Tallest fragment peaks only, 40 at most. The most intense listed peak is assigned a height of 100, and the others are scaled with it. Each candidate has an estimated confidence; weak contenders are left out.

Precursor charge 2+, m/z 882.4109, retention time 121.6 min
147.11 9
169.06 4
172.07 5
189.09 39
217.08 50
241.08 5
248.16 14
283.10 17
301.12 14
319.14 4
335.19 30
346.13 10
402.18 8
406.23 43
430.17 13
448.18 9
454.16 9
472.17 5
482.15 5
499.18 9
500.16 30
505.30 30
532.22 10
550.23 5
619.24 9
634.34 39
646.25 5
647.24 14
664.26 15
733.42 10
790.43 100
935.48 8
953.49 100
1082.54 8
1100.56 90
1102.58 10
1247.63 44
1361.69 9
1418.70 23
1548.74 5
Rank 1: SEEGNFFYGVEVASTK
How sure: 0.99
Modified residues: none
Elemental formula: C79H114N18O28
Calculated mass: 1762.8050 Da
Precursor error: +1.3 ppm
Matched intensity: 89%
Protein's organism: Bdellovibrio bacteriovorus
Observed mass: 1762.807 Da
Order not shown by the fragments: S1-E2
Fragment assignments:
mz,ion
790.43,y8
953.49,y9
1100.56,y10
217.08,b2
1247.63,y11
406.23,y4
189.09,a2
634.34,y6
500.16,b5-NH3
335.19,y3
505.30,y5
1418.70,y13
283.10,int. EGN-H2O
664.26,b6
248.16,y2
647.24,b6-NH3
301.12,int. EGN
733.42,y7
346.13,b3
147.11,y1
1361.69,y12
448.18,int. EGNF
499.18,b5-H2O
1082.54,y10-H2O
935.48,y9-H2O
646.25,b6-H2O
172.07,int. GN

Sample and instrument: Sample conditions: organism: Bdellovibrio bacteriovorus; material: cells; extract: whole cell extract; method: Q Exactive, HCD, 120 min gradient. Cleavage enzyme: trypsin. Ions fragmented via HCD.